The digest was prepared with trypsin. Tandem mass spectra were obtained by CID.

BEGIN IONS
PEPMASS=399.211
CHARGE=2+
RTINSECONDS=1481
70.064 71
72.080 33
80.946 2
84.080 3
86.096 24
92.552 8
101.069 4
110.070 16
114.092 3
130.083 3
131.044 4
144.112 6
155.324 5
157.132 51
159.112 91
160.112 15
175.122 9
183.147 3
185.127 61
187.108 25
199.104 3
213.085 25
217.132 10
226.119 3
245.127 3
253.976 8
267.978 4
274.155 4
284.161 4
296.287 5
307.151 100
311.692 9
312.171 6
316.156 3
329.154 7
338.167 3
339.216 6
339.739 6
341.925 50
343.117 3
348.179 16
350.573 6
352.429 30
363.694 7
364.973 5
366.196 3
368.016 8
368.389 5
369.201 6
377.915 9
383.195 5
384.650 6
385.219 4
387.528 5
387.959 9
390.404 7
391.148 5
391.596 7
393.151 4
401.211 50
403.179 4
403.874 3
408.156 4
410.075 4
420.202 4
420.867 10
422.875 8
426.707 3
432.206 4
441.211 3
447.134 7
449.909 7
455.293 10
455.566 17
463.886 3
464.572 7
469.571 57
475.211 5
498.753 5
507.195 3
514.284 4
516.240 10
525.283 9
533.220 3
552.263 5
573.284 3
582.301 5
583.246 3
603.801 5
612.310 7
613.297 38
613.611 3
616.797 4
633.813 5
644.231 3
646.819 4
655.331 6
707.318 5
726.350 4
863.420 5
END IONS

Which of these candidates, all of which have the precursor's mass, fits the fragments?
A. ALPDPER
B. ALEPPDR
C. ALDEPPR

A
Count the b and y ions that match: 7 for A, 5 for B and 5 for C.

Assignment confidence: 90%
Peak annotations: imm. P 70.064 | imm. L/I 86.096 | a2 157.132 | y1 175.122 | b2 185.127 | y5^2 307.151 | y6^2 363.694 | y3 401.211 | y4 516.240 | y5 613.297